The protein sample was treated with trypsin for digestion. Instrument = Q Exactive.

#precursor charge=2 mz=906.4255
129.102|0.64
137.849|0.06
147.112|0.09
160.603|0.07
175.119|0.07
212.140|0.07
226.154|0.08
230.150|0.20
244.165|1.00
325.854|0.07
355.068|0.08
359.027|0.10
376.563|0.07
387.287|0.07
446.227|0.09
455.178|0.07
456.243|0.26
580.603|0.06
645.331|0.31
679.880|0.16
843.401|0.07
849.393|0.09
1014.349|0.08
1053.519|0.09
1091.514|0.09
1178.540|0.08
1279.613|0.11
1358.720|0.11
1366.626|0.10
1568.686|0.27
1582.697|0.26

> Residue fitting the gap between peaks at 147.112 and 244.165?
The observed gap, 97.053, agrees with the residue mass of proline (P), 97.053.

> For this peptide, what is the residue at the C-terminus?
That is lysine (K).

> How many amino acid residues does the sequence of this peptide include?
A total of 17 residues.

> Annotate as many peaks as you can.
y1 at 147.112, y2 at 244.165, y4 at 456.243, y10 at 1091.514, y11 at 1178.540, y13 at 1366.626, y15 at 1582.697, b2 at 230.150, b4 at 446.227, b9 at 849.393, b15 at 1568.686, y1-H2O at 129.102, y2-H2O at 226.154, b2-H2O at 212.140

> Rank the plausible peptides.
TKSESTSGATQFMPDPK
Match confidence: confident

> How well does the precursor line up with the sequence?
The deviation from the calculated m/z of 906.4276 is -2.4 ppm.

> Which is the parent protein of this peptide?
MICOS complex subunit MIC27 (APOOL, Q6UXV4, Homo sapiens), residues 233 to 249.

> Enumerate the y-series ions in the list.
y1, y2, y4, y10, y11, y13 and y15.

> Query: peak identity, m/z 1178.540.
The m/z 1178.540 peak is y11, meaning the last 11 residues (SGATQFMPDPK), charge 1+.